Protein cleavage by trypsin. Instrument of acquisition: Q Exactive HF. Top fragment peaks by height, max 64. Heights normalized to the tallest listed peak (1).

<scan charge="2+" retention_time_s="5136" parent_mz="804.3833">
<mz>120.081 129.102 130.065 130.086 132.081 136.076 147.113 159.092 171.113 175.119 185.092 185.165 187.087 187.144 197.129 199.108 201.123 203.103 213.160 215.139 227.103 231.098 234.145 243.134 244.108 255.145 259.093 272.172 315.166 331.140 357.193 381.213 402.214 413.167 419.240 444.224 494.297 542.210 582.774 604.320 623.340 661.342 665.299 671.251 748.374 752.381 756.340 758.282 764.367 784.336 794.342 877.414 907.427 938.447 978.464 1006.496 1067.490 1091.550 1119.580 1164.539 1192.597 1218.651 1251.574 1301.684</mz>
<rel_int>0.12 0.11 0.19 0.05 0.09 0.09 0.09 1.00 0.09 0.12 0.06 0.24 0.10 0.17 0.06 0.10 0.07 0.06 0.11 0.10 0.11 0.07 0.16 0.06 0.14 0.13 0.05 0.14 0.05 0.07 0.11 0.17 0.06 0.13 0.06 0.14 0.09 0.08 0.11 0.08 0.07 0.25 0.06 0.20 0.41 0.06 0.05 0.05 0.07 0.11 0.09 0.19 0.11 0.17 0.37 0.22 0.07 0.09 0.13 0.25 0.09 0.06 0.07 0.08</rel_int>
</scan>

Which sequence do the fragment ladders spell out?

Precursor at m/z 804.3833 and 2+, hence neutral mass 1606.752 Da.

We read the y series from the C-terminus, starting from water plus a proton (19.018):
y1 147.113: +128.095 = K
y2 234.145: +87.032 = S
y3 381.213: +147.068 = F
y4 494.297: +113.084 = L/I
y5 623.340: +129.043 = E
y6 752.381: +129.041 = E
y? 938.447: +186.066 = tentatively W, or A + D, or E + G, order unknown
y? 1067.490: +129.043 = E
y? 1164.539: +97.049 = P
y? 1251.574: +87.035 = S
Last y ion to MH+: 356.19 = a gap, not read here

b ions: N-terminus first, starting mass one proton (1.007):
b2 171.113: +170.106 = tentatively A + V, or G + L/I, order unknown
b3 357.193: +186.080 = W
b4 444.224: +87.031 = S

That gives <gap 170.106>WSPE<gap 186.066>EELFSK; these steps do not settle the rest. L stands for leucine or isoleucine, which have the same mass.

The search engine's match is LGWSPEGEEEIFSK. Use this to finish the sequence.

170.106 = LG (calculated 170.106)
186.066 = GE (calculated 186.064)
Calculated mass 1606.752 Da; observed 1606.752 Da.

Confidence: secure
Labelled peaks: 120.081 = imm. F | 129.102 = y1-18 | 130.086 = y1-17 | 147.113 = y1 | 159.092 = imm. W | 171.113 = b2 | 234.145 = y2 | 331.140 = internal-GWS | 357.193 = b3 | 381.213 = y3 | 413.167 = internal-PEGE | 444.224 = b4 | 494.297 = y4 | 542.210 = internal-PEGEE | 582.774 = y10^2+ | 623.340 = y5 | 671.251 = internal-PEGEEE | 752.381 = y6 | 938.447 = y8 | 1067.490 = y9 | 1164.539 = y10 | 1251.574 = y11